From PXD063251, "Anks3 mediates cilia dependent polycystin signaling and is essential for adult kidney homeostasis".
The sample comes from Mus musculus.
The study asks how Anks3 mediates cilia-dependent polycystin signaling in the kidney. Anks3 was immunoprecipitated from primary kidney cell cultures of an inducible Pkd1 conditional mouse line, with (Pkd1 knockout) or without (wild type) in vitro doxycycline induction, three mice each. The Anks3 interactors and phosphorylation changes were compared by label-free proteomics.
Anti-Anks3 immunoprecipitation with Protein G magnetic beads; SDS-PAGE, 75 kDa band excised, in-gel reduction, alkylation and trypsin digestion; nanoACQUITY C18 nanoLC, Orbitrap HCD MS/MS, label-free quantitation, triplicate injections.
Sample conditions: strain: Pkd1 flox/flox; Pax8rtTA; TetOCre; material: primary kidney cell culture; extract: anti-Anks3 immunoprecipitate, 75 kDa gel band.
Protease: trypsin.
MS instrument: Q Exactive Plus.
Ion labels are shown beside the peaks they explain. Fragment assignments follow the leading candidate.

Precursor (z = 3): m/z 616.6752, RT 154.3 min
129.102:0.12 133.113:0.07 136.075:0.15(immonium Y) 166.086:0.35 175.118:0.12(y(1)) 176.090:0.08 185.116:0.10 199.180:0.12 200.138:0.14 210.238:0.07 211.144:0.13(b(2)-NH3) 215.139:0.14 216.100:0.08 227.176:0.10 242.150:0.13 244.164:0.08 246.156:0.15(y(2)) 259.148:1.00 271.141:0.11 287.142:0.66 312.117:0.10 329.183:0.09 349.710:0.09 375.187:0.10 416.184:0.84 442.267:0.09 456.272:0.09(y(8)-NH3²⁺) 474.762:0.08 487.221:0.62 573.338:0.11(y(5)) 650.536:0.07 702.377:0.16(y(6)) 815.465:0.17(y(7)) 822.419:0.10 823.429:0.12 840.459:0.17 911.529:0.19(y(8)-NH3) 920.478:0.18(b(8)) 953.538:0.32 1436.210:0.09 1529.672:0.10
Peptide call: KVVEYSDVILEVLDAR (probable, 90%)
Mods: none | Chemical formula: C83H138N20O27 | Calculated monoisotopic mass: 1847.0040 Da | Mass error: -0.1 ppm | Explained intensity: 18% | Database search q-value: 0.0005 | Precursor neutral mass: 1847.004 Da